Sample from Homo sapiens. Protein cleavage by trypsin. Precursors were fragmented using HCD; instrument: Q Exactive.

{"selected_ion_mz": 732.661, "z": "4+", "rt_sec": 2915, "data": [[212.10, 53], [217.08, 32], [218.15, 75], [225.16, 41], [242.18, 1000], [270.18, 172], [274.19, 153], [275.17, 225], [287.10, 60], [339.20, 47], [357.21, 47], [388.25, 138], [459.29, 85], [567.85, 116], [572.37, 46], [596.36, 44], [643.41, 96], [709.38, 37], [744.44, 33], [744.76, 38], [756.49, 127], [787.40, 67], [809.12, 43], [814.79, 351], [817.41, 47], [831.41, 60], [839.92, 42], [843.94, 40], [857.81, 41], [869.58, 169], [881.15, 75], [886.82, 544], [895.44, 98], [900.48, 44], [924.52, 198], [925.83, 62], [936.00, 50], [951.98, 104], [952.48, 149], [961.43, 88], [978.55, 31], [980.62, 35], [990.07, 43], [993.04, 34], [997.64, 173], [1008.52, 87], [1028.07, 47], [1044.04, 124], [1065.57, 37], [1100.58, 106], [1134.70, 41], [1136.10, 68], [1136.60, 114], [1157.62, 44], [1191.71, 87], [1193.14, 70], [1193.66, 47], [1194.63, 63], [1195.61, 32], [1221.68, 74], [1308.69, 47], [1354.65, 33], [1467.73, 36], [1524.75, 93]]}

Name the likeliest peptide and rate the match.
(cam)-VLSEPNPRPVFGIC(cam)LGHQLLALAIGAK - 0.85; alternatively none of these - 0.15

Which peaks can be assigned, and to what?
212.10 [internal PN] | 217.08 [internal SE] | 218.15 [y2] | 242.18 [a2] | 270.18 [b2] | 275.17 [y3] | 339.20 [b3-H2O] | 357.21 [b3] | 388.25 [y4] | 459.29 [y5] | 567.85 [y11^2] | 572.37 [y6] | 596.36 [y12^2] | 643.41 [y7] | 756.49 [y8] | 814.79 [y23^3] | 857.81 [y24^3] | 869.58 [y9] | 886.82 [y25^3] | 924.52 [y26^3] | 997.64 [y10] | 1134.70 [y11] | 1191.71 [y12] | 1221.68 [y23^2]

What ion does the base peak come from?
At m/z 242.18 the ion is a2, which denotes the first 2 residues (VL), charge 1+, minus CO.

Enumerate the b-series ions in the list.
b2 and b3.

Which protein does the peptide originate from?
Multifunctional protein CAD (CAD, P27708), residues 239 to 265.